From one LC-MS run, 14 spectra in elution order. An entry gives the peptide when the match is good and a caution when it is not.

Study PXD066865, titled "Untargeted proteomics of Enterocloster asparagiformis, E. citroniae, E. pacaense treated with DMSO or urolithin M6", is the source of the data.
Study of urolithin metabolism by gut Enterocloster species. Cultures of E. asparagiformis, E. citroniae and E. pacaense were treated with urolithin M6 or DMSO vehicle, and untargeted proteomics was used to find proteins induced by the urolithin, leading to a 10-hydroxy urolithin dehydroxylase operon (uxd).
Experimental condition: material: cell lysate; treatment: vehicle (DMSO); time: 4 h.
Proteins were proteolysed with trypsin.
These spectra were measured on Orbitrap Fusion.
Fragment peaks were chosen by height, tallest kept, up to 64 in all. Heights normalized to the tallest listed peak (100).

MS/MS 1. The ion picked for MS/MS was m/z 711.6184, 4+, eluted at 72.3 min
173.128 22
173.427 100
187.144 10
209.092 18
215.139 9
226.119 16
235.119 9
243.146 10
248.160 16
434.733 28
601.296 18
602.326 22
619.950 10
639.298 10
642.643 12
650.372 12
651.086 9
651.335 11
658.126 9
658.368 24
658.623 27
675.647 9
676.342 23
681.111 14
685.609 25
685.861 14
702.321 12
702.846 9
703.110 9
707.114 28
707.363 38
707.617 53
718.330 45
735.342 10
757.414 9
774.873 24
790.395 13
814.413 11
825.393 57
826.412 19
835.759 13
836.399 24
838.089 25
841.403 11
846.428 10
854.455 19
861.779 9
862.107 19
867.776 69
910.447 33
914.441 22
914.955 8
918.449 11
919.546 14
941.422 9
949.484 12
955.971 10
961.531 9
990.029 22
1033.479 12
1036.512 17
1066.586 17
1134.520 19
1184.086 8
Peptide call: NKPHC[+58.0055]NIGTIGHVDHGK[+58.0055]TTLTAAITK
Est. probability: 40%
Fragment matches:
226.119 → b2-NH3
243.146 → b2
248.160 → y2
650.372 → y12^2
651.086 → y24^4
651.335 → y24^4 M+1
707.114 → p-H2O^4
707.363 → p-NH3^4
707.617 → p-NH3^4 M+1
757.414 → y14^2
841.403 → b15^2
854.455 → y16^2
867.776 → y24^3
919.546 → y9
961.531 → y18^2
990.029 → y19^2

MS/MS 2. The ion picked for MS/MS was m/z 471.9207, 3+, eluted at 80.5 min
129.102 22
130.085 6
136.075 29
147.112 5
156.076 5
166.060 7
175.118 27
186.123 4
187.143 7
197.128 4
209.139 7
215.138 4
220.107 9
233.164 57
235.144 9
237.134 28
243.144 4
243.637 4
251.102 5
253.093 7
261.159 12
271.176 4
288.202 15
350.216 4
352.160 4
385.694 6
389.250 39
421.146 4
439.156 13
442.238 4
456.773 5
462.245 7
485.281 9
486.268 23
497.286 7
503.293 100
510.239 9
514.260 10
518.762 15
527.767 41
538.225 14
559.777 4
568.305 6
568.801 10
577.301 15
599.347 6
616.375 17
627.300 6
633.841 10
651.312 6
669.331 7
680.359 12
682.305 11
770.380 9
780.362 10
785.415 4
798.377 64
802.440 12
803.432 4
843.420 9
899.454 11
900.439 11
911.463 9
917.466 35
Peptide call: FIVHN(+0.98)GEINTIR
Est. probability: 99%
Precursor mass error: -0.7 ppm | Cleavages seen: 11 of 11
Fragment matches:
175.118 → y1
186.123 → y3-H2O^2
187.143 → internal-TI-CO
197.128 → internal-TI-H2O
209.139 → internal-VH-CO
215.138 → internal-TI
233.164 → a2
237.134 → internal-VH
243.144 → y4-H2O^2
243.637 → y4-NH3^2
253.093 → internal-HN(+0.98)
261.159 → b2
271.176 → y2-NH3
288.202 → y2
350.216 → internal-IVH
352.160 → internal-VHN(+0.98)
389.250 → y3
439.156 → internal-HN(+0.98)GE
485.281 → y4-H2O
486.268 → y4-NH3
497.286 → b4
503.293 → y4
518.762 → y9-H2O^2
527.767 → y9^2
577.301 → y10^2
599.347 → y5-NH3
616.375 → y5
633.841 → y11^2
669.331 → b6
770.380 → a7
780.362 → b7-H2O
785.415 → y7-NH3
798.377 → b7
802.440 → y7
899.454 → y8-H2O
900.439 → y8-NH3
911.463 → b8
917.466 → y8

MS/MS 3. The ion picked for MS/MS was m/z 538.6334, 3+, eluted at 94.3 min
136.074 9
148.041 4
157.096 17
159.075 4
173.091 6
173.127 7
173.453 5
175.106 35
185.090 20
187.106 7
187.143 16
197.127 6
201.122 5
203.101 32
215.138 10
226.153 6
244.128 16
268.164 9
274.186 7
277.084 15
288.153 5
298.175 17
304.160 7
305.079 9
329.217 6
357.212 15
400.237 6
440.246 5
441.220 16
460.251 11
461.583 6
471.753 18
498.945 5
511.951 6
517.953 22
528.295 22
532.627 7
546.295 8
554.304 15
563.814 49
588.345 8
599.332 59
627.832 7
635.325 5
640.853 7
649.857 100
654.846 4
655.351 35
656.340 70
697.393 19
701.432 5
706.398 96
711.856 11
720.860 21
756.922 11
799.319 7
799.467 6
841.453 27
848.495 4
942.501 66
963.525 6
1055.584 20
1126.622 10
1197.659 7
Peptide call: TTLTAAITK(+58.01)TLHER
Est. probability: 75%
Fragment matches:
173.091 → internal-TA
175.106 → a2
185.090 → b2-H2O
187.143 → internal-TL-CO
197.127 → internal-TL-H2O
203.101 → b2
215.138 → internal-TL
244.128 → internal-TAA
288.153 → internal-TK(+58.01)
298.175 → b3-H2O
304.160 → y2
357.212 → internal-LTAA
441.220 → y3
471.753 → y7^2
528.295 → y8^2
532.627 → p-H2O^3
554.304 → y4
563.814 → y9^2
599.332 → y10^2
640.853 → y11-H2O^2
649.857 → y11^2
655.351 → y5
697.393 → y12-H2O^2
706.398 → y12^2
756.922 → y13^2
841.453 → y6
942.501 → y7
1055.584 → y8
1126.622 → y9
1197.659 → y10

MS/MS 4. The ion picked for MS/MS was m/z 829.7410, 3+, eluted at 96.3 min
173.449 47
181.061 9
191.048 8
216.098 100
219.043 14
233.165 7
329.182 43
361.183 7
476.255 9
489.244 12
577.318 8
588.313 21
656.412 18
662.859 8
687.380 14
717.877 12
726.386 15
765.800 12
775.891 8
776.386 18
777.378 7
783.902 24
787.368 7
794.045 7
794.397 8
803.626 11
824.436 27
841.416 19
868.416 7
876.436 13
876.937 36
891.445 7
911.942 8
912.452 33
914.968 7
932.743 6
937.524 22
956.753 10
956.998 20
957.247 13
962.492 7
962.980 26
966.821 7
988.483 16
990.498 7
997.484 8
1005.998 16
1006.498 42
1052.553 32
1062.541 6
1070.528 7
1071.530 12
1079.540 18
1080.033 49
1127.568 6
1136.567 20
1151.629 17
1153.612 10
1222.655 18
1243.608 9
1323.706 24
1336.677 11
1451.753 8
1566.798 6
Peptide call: SQIFSTAADN(+0.98)QTAVDIHVVQGER
Est. probability: 98%
Precursor mass error: -1.0 ppm | Cleavages seen: 19 of 22
Fragment matches:
216.098 → b2
329.182 → b3
361.183 → y3
476.255 → b4
489.244 → y4
588.313 → y5
687.380 → y6
717.877 → y13-NH3^2
726.386 → y13^2
783.902 → y14^2
824.436 → y7
841.416 → y15^2
868.416 → y16-NH3^2
876.937 → y16^2
912.452 → y17^2
937.524 → y8
962.980 → y18^2
997.484 → y19-H2O^2
1006.498 → y19^2
1052.553 → y9
1071.530 → y20-NH3^2
1080.033 → y20^2
1127.568 → y21-H2O^2
1136.567 → y21^2
1151.629 → y10
1222.655 → y11
1323.706 → y12
1451.753 → y13
1566.798 → y14

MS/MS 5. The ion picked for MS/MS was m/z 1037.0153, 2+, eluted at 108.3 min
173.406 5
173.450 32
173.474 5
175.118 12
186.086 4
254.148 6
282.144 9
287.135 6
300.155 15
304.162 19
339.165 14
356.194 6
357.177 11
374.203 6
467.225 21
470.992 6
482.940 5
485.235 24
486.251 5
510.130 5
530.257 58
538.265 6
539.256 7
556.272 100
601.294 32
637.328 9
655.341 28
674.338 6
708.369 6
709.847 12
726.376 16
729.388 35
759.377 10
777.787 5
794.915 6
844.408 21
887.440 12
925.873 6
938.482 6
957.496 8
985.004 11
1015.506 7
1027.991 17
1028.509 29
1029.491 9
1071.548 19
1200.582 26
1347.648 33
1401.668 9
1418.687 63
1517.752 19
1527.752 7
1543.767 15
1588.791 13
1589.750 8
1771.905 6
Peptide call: (+27.99)-LGTGQAVAFENIDKAPEER
Est. probability: 85%
Precursor mass error: -0.7 ppm | Cleavages seen: 15 of 18
Fragment matches:
175.118 → y1
186.086 → internal-GQ
282.144 → b3-H2O
287.135 → y2-NH3
300.155 → b3
304.162 → y2
339.165 → b4-H2O
356.194 → internal-GQAV
357.177 → b4
467.225 → b5-H2O
485.235 → b5
530.257 → y4
538.265 → b6-H2O
556.272 → b6
601.294 → y5
637.328 → b7-H2O
655.341 → b7
674.338 → y11^2
708.369 → b8-H2O
709.847 → y12^2
726.376 → b8
729.388 → y6
759.377 → y13^2
844.408 → y7
887.440 → y16^2
957.496 → y8
1028.509 → p-NH3^2
1071.548 → y9
1200.582 → y10
1347.648 → y11
1401.668 → y12-NH3
1418.687 → y12
1517.752 → y13
1543.767 → b15
1588.791 → y14

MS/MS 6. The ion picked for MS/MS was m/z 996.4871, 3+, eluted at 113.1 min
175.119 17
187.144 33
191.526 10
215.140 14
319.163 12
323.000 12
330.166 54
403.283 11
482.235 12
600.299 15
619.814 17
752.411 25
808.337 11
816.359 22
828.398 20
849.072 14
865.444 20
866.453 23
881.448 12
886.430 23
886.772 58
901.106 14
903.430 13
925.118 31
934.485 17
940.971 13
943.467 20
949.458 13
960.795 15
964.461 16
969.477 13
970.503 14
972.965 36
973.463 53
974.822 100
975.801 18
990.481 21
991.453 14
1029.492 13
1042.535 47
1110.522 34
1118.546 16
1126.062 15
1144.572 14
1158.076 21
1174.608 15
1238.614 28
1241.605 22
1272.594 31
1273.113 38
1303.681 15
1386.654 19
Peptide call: TLDIGGDKEIPYM(+15.99)GLEKDENPFLGYR via the M+1 peak
Est. probability: 90%
Cleavages seen: 11 of 25
Fragment matches:
175.119 → y1
187.144 → a2
215.140 → b2
330.166 → b3
619.814 → y10^2
752.411 → y6
866.453 → y7
886.430 → y23^3
886.772 → y23^3 M+1
964.461 → y16-NH3^2
972.965 → y16^2
973.463 → y16^2 M+1
974.822 → p-CH4SO^3
990.481 → p-NH3^3
1029.492 → y17^2
1042.535 → b10
1110.522 → y9
1158.076 → y19^2
1238.614 → y10
1272.594 → y22^2
1386.654 → y24^2

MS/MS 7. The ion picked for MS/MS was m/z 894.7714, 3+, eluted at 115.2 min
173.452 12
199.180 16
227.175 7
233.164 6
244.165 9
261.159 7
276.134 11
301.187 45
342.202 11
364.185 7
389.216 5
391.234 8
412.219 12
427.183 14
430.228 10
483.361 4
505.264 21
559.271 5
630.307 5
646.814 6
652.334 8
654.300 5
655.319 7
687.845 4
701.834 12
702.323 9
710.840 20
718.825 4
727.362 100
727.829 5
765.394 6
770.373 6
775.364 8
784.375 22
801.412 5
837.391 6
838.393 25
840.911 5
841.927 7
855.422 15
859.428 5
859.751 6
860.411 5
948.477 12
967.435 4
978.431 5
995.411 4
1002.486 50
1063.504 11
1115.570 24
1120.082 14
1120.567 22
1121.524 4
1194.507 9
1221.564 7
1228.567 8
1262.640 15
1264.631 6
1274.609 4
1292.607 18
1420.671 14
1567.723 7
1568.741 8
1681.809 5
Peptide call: LLSESRDFN(+0.98)GTAQFLFQPAEEPGK
Est. probability: 99%
Precursor mass error: -1.8 ppm | Cleavages seen: 15 of 23
Fragment matches:
199.180 → a2
227.175 → b2
233.164 → internal-FL-CO
261.159 → internal-FL
276.134 → internal-QF
301.187 → y3
364.185 → y7^2
389.216 → internal-QFL
412.219 → y4-H2O
427.183 → internal-PAEE
430.228 → y4
559.271 → y5
630.307 → y6
646.814 → b12^2
701.834 → b13-H2O^2
702.323 → b13-NH3^2
710.840 → b13^2
727.362 → y7
775.364 → b14-H2O^2
784.375 → b14^2
801.412 → b7
838.393 → y8-NH3
840.911 → b15^2
855.422 → y8
948.477 → b8
1002.486 → y9
1063.504 → b9
1115.570 → y10
1221.564 → b11
1228.567 → y22^2
1262.640 → y11
1274.609 → b12-H2O
1292.607 → b12
1420.671 → b13
1567.723 → b14

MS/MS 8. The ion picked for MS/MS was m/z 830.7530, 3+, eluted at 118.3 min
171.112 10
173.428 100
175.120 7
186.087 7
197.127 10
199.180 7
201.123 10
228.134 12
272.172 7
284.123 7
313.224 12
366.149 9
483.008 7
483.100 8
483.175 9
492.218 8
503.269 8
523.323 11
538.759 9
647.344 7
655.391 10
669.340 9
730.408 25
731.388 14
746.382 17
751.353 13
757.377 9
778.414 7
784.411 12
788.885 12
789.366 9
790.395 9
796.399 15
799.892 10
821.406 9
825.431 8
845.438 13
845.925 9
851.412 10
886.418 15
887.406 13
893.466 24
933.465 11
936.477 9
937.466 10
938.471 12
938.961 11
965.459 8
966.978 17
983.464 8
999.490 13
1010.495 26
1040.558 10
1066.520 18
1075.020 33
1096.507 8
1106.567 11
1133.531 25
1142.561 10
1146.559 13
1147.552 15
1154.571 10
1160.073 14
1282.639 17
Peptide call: GLGIESGWLDRYPGELSGGELQR via the M+1 peak
Est. probability: 99%
Cleavages seen: 12 of 22
Fragment matches:
171.112 → b2
175.120 → y1
228.134 → b3
284.123 → internal-PGE
731.388 → y13^2
746.382 → y7
788.885 → y14^2
845.438 → y15^2
938.471 → y16^2
966.978 → y17^2
1010.495 → y18^2
1066.520 → y19-NH3^2
1075.020 → y19^2
1142.561 → y11
1160.073 → y21^2

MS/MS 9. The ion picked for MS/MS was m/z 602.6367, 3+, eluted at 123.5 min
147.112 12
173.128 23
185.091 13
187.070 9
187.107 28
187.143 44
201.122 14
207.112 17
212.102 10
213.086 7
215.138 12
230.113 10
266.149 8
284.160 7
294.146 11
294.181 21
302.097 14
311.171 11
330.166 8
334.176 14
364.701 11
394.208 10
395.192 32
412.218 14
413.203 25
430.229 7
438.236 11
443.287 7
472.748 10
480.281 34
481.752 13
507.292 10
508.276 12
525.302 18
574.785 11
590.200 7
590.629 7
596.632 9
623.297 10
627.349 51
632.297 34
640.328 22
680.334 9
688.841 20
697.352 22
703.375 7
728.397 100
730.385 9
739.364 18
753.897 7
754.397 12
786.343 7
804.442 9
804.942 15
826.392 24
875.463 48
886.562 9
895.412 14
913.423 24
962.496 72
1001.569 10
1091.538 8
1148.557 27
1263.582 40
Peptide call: QTVTIDGESFTFK(+58.01)FK
Est. probability: 75%
Fragment matches:
147.112 → y1
173.128 → internal-TV-CO
187.070 → internal-GE
187.143 → internal-TI-CO
201.122 → internal-TV
212.102 → b2-H2O
213.086 → b2-NH3
215.138 → internal-TI
230.113 → b2
294.181 → y2
302.097 → internal-DGE
311.171 → b3-H2O
330.166 → internal-TID
334.176 → internal-FK(+58.01)
364.701 → y5^2
412.218 → b4-H2O
413.203 → b4-NH3
430.229 → b4
438.236 → y6^2
472.748 → y7-H2O^2
480.281 → y3
481.752 → y7^2
525.302 → b5-H2O
574.785 → y9^2
596.632 → p-H2O^3
623.297 → y10-H2O^2
627.349 → y4
632.297 → y10^2
640.328 → b6-H2O
688.841 → y11^2
697.352 → b7-H2O
728.397 → y5
739.364 → y12^2
826.392 → b8-H2O
875.463 → y6
913.423 → b9-H2O
962.496 → y7
1091.538 → y8
1148.557 → y9
1263.582 → y10

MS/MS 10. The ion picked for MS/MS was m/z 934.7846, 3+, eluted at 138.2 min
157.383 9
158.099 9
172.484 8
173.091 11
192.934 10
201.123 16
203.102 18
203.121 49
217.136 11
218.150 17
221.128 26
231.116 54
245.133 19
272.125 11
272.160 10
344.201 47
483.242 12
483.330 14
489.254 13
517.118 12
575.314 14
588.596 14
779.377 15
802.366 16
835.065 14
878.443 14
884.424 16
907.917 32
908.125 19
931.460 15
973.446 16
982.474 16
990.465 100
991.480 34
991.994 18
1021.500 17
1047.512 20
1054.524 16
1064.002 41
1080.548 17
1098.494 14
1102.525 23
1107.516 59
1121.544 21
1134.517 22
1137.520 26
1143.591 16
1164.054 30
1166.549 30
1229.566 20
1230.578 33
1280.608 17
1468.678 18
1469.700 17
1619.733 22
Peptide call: MVLMLSFPADEVGNHLIDEDELDAK via the M+1 peak
Est. probability: 90%
Cleavages seen: 10 of 24
Fragment matches:
201.123 → y2-NH3
203.121 → a2
217.136 → internal-LM-CO
218.150 → y2
231.116 → b2
245.133 → internal-LM
344.201 → b3
575.314 → y5
990.465 → y18^2
991.994 → b18^2
1047.512 → b19-H2O^2
1064.002 → y19^2
1098.494 → y20-H2O^2
1107.516 → y20^2
1164.054 → y21^2
1229.566 → y22^2
1280.608 → y11-NH3
1468.678 → y13

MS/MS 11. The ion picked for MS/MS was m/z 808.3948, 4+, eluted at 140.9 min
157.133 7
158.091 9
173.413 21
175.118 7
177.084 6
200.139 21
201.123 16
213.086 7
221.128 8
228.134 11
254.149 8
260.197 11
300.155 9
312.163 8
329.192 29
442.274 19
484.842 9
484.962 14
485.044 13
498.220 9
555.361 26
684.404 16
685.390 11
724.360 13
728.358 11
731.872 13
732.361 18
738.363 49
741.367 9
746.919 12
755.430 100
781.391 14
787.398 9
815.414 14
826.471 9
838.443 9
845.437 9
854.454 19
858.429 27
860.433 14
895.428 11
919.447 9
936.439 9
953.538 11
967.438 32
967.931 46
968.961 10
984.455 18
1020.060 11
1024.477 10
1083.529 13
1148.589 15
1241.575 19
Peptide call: EGIIQEALVETIGC[+58.0055]SGMTHSAAM[+15.9949]AAEILPGR via the M+1 peak
Est. probability: 50%
Close rivals: EGIIQEALVETIGC[+58.0055]SGM[+15.9949]THSAAMAAEILPGR via the M+1 peak (prob. 40%)
Same sequence; the site is what is uncertain.
Fragment matches for the first candidate:
158.091 → y1-NH3
175.118 → y1
300.155 → b3
312.163 → y3-NH3
329.192 → y3
442.274 → y4
555.361 → y5
684.404 → y6
724.360 → b7-NH3
741.367 → b7
755.430 → y7
826.471 → y8
854.454 → b8
858.429 → y17^2
953.538 → b9
967.438 → y19^2
967.931 → y19^2 M+1

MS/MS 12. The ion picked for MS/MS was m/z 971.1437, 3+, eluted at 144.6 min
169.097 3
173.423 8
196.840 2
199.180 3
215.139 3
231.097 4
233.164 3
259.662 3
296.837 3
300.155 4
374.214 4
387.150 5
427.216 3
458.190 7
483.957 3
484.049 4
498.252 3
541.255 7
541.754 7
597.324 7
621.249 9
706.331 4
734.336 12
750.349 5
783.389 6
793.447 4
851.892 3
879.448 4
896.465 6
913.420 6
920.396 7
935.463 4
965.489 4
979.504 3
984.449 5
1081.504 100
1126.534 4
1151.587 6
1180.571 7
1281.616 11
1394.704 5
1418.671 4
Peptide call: ADAEAYLGEPVTEAVITVPAYFNDAQR via the M+1 peak
Est. probability: 99%
Cleavages seen: 13 of 26
Fragment matches:
169.097 → internal-PA
215.139 → internal-IT
231.097 → internal-TE
300.155 → internal-LGE
374.214 → y3
387.150 → b4
427.216 → internal-EPVT
458.190 → b5
498.252 → internal-PVTEA
541.255 → y9^2
541.754 → y9^2 M+1
597.324 → internal-PVTEAV
621.249 → b6
734.336 → b7
750.349 → y6
913.420 → y7
920.396 → b9
984.449 → y8
1081.504 → y9
1180.571 → y10
1281.616 → y11
1394.704 → y12

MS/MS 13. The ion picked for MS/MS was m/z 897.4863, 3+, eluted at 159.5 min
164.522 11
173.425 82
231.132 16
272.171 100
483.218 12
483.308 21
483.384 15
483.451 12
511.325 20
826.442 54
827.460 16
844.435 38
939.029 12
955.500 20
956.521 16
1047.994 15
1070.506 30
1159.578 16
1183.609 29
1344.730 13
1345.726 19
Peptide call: VAIAGVLAMEPEVLILDEPTAGLDPR via the M+1 peak
Est. probability: 60%
Fragment matches:
272.171 → y2
511.325 → b6
826.442 → y8
955.500 → y9
1070.506 → y10
1183.609 → y11

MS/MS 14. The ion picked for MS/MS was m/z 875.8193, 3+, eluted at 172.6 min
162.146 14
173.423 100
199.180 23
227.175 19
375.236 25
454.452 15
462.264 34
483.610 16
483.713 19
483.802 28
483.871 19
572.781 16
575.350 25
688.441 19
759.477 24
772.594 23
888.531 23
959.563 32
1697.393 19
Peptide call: LLILDEPTAVLTEQEAEALLSSIR via the M+1 peak
Est. probability: 90%
Cleavages seen: 8 of 23
Fragment matches:
199.180 → a2
227.175 → b2
375.236 → y3
462.264 → y4
575.350 → y5
688.441 → y6
759.477 → y7
888.531 → y8
959.563 → y9